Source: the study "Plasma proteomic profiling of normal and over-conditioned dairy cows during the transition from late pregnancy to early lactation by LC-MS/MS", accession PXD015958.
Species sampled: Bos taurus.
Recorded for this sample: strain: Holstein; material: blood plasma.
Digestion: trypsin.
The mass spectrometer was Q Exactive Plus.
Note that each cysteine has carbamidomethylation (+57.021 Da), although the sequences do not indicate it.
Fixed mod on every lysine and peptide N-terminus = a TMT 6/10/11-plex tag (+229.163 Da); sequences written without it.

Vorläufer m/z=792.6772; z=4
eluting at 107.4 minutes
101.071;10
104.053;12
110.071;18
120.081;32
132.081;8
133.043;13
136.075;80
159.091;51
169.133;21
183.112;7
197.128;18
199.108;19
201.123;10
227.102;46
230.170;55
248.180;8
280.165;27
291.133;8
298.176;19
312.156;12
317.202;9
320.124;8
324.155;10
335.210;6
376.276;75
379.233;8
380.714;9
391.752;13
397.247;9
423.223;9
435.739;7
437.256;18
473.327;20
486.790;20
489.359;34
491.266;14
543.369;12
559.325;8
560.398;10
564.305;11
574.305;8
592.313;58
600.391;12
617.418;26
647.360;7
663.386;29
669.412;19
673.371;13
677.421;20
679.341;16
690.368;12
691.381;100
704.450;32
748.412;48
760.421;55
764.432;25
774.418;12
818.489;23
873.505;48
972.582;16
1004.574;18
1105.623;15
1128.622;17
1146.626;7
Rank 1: VTLGCLVSSYMPEPVTVTWNSGALK
Estimated probability: 99%
Close rivals: n/a
Elemental formula: C137[13C]8H233N31[15N]2O41S2 | Calculated monoisotopic mass: 3166.6812 Da | Precursor error: -0.5 ppm | Matched intensity: 48% | Bond coverage: 13 of 24 | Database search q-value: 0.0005 | Observed mass: 3166.680 Da | Peptide ends: one end was not made by the enzyme | Order not shown by the fragments: V1-L3, S8-V17
Assignments: [(104.053, "imm(M)"), (133.043, "imm(C(cam))"), (136.075, "imm(Y)"), (159.091, "imm(W)"), (230.170, "intact tag"), (280.165, "internal-PVT-H2O"), (298.176, "internal-PVT"), (324.155, "internal-PEP"), (376.276, "y1"), (397.247, "internal-PVTV"), (423.223, "internal-PEPV"), (489.359, "y2"), (543.369, "b3"), (560.398, "y3"), (600.391, "b4"), (617.418, "y4"), (704.450, "y5"), (760.421, "b5"), (818.489, "y6"), (873.505, "b6"), (972.582, "b7"), (1004.574, "y7"), (1105.623, "y8"), (1128.622, "b9-H2O")]